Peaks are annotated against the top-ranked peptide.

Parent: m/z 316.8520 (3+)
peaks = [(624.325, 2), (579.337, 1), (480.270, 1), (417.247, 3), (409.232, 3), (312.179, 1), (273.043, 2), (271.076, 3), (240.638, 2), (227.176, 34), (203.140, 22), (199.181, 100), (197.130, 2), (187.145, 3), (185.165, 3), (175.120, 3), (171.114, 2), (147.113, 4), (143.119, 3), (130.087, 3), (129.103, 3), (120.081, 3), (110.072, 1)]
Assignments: Imm-H 110.072 | y1 175.120 | y2 312.179 | y3 409.232 | y5 579.337
Plausible peptides:
  AQVAGLPHR, 90%
Formula: C41H69N15O11; Calculated monoisotopic mass: 947.5301 Da; Matched intensity: 5%; Bonds covered: 4 of 8; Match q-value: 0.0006; Protein: Intron Large complex component GCFC2 (GCFC2, P16383); Protein's organism: Homo sapiens; Precursor neutral mass: 947.534 Da; Order taken from the database: A1-A4, G5-L6

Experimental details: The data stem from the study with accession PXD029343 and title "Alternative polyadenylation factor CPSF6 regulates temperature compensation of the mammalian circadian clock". Sample: Homo sapiens. Conditions of this sample: strain: U-2 OS; material: cells. The proteins had been digested by trypsin. For these measurements the instrument was Q Exactive HF and fragmentation was done by HCD.